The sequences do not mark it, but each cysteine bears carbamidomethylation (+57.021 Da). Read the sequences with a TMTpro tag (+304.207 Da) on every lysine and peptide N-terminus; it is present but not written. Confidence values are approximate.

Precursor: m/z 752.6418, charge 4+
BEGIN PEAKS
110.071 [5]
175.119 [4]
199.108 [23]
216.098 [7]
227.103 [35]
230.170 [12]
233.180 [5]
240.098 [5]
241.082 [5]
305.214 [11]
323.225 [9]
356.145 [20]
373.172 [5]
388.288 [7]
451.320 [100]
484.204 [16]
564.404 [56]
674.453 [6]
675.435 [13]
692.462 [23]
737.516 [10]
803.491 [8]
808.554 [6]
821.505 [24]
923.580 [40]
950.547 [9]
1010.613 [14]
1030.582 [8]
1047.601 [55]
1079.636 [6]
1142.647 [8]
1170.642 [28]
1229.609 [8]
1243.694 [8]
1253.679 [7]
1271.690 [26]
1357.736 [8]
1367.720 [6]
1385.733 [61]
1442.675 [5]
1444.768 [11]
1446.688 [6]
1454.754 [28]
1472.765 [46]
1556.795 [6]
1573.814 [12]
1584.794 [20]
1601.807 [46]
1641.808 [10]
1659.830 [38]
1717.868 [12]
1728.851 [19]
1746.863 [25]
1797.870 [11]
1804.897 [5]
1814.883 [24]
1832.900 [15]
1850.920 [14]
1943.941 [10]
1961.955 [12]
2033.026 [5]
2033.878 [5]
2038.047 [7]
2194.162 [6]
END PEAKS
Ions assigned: [(451.32, "y1"), (564.40, "y2"), (692.46, "y3"), (821.51, "y4"), (950.55, "y5"), (1047.60, "y6"), (737.52, "b1"), (808.55, "b2"), (923.58, "b3"), (1010.61, "b4"), (1170.64, "b5"), (1271.69, "b6"), (1385.73, "b7"), (1472.77, "b8"), (1601.81, "b9"), (1832.90, "b12"), (674.45, "y3-H2O"), (675.44, "y3-NH3"), (803.49, "y4-H2O"), (1030.58, "y6-NH3"), (1253.68, "b6-H2O"), (1367.72, "b7-H2O"), (1454.75, "b8-H2O"), (1584.79, "b9-NH3"), (1641.81, "b10-NH3"), (1814.88, "b12-H2O"), (1943.94, "b13-NH3"), (1142.65, "a5"), (1243.69, "a6"), (1357.74, "a7"), (1444.77, "a8"), (1573.81, "a9"), (1804.90, "a12"), (199.11, "PE-CO internal"), (216.10, "TN internal"), (227.10, "PE internal"), (356.15, "PEE internal"), (484.20, "QPEE internal"), (305.21, "tag ion")]
Rank 1: KADSCTNSEGSSQPEEQLK
Chance of being right: 99%
Mods: only the fixed ones
Theoretical neutral mass: 3006.5386 Da
Bond coverage: 16 of 18
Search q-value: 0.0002
From protein: Transcription factor 20 (Tcf20, A0A8I5YBI4)
Protein positions: 527-545

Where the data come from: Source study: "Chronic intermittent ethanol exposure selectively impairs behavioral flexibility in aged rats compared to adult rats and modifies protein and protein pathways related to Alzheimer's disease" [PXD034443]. organism=Rattus norvegicus. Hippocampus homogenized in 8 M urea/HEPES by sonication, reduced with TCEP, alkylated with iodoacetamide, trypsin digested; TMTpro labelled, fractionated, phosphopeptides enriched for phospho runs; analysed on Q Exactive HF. The sample: material: hippocampus; time: young adult (8 weeks old at start); tmt mix: ethanol gavage and water gavage rats; fraction: 22. Cleavage enzyme: trypsin. The instrument was Q Exactive HF.